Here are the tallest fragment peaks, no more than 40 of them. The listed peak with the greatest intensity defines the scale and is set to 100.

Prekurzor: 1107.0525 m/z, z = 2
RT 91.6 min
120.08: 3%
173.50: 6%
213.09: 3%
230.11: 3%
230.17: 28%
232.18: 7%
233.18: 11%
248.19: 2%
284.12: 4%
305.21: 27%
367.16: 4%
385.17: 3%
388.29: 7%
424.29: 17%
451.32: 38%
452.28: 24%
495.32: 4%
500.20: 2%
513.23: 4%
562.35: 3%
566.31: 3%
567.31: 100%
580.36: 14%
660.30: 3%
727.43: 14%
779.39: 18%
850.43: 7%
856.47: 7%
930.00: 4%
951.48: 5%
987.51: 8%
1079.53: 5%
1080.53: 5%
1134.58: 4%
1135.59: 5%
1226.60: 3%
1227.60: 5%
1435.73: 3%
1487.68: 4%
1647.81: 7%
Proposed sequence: [+304.2071]-FDPDATQFMEFEK[+304.2071], probability 0.99
Modifications: a TMTpro tag on the N-terminus and a TMTpro tag on K13
Calculated monoisotopic mass: 2212.1008 Da
Precursor error: -4.7 ppm
Share of listed intensity explained: 77%
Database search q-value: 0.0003
Measured neutral mass: 2212.090 Da
Order not shown by the fragments: P3-D4
Fragment assignments:
imm F: 120.08
DP internal: 213.09
TQ internal: 230.11
PDA internal: 284.12
tag ion: 305.21
PDAT internal: 385.17
a1+: 424.29
y1+: 451.32
b1+: 452.28
PDATQ internal: 513.23
y2-H2O+: 562.35
b2+: 567.31
y2+: 580.36
PDATQF internal: 660.30
y3+: 727.43
b4+: 779.39
b5+: 850.43
y4+: 856.47
b6+: 951.48
y5+: 987.51
b7+: 1079.53
b7+ isotope: 1080.53
y6+: 1134.58
y6+ isotope: 1135.59
b8+: 1226.60

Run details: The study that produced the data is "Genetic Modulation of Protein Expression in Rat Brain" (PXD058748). The analysed material came from Rattus norvegicus. The peptides come from proteins digested with trypsin. Fragmentation: HCD; instrument: Orbitrap Fusion.